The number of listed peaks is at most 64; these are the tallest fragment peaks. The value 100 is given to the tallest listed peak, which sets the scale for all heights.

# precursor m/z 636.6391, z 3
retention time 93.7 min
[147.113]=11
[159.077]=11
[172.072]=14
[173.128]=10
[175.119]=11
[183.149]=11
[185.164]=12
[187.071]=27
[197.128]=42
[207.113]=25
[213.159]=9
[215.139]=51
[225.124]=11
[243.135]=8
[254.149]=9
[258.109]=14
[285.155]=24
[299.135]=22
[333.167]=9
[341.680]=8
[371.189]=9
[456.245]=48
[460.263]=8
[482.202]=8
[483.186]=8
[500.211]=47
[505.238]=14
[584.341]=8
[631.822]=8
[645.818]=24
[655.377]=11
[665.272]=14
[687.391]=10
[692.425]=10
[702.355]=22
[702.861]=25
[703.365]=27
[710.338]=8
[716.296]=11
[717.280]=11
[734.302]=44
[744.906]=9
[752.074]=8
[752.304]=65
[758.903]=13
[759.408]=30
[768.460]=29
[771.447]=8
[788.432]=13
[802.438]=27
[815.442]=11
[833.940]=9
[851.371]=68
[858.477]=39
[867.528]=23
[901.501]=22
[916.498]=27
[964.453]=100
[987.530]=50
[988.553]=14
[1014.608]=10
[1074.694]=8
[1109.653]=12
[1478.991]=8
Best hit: FSPNSSNPIIVSC[Carbamidomethyl]GWDK (confidence 90%)
Monoisotopic mass: 1906.8883 Da
Precursor error: +3.7 ppm
Explained intensity: 33%
Bonds covered: 7 of 16
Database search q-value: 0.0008
Protein match: Small ribosomal subunit protein RACK1 (Rack1, P68040)
Location: 156-172
Residues whose order the peaks leave open: F1-N7, P8-I9, G14-D16
Peak labels: y1 (147.113), a2 (207.113), internal SPN (299.135), internal PNSSN (500.211), y4 (505.238), y5 (665.272), b7-H2O (716.296), b7-NH3 (717.280), b7 (734.302), y6 (752.304), y7 (851.371), y8 (964.453)

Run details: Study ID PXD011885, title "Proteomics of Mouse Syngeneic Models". Source organism: Mus musculus. Conditions of this sample: strain: LLCsr; tumor type: lung cancer; extract: membrane-enriched fraction. The peptides result from digestion with trypsin. MS2 spectra: HCD, acquired on Q Exactive.